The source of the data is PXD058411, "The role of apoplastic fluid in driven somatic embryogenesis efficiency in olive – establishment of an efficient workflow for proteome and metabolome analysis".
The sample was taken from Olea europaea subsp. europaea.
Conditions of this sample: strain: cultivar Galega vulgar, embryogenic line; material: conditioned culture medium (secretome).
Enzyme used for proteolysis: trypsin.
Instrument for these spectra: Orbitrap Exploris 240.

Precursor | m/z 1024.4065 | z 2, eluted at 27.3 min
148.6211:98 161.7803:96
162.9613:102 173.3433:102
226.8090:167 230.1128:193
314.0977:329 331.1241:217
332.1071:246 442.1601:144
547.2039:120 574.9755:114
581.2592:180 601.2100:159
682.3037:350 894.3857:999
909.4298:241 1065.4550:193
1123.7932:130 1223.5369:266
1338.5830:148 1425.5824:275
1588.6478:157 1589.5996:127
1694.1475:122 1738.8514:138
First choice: DDTQYSDGTGNPDTGDDFK - highly likely
Modifications: none | Chemical formula: C83H118N22O39 | Theoretical neutral mass: 2046.7927 Da | Explained intensity: 69% | Neutral mass: 2046.798 Da | Residues the ladder does not order: D1-T3, S6-D7, G8-T9, G10-N11, P12-D13, G15-K19
Fragment annotation: {"y8": 894.39, "y6": 682.30, "b3-H2O": 314.10, "y14": 1425.58, "y12": 1223.54, "b3": 332.11, "int(DGTG)": 331.12, "int(TQ)": 230.11, "y10": 1065.46, "y5": 581.26, "int(PDTGDD)": 601.21, "y15": 1588.65, "b4-H2O": 442.16}